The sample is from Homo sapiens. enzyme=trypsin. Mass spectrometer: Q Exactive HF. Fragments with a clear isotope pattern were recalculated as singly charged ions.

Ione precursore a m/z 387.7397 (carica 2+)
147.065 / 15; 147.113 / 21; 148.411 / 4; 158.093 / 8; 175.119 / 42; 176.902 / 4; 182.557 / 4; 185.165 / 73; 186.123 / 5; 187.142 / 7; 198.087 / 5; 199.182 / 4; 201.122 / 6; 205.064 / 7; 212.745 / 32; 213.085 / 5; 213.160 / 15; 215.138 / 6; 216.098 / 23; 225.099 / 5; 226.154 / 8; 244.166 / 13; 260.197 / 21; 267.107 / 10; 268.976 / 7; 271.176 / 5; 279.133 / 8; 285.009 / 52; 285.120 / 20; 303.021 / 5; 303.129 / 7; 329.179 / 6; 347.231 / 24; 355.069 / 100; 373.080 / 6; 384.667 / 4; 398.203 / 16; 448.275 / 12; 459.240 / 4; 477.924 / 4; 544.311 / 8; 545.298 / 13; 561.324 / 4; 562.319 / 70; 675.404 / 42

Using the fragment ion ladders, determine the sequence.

The 2+ precursor ion, m/z 387.7397, has neutral mass 773.465 Da.

y ions, from the C-terminus, starting at water plus a proton (19.018):
y1 147.113: +128.095 = K
y2 260.197: +113.084 = L/I
y3 347.231: +87.034 = S
y4 448.275: +101.044 = T
y5 562.319: +114.044 = N
y6 675.404: +113.085 = L/I
From the last y ion up to MH+: 99.07 = V

With a calculated mass of 773.465 Da, VLNTSLK is the matched peptide. These steps cannot tell L from I.

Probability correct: 99%
Peak assignments: y1 +K (147.113) | y2 +L (260.197) | y3 +S (347.231) | y4 +T (448.275) | y5 +N (562.319) | y6 +L (675.404) | b2 +VL (213.160) | y5-H2O (544.311) | y5-NH3 (545.298) | a2 (185.165) | int(NTS-H2O) (285.120) | int(NTS) (303.129) | int(LNT) (329.179)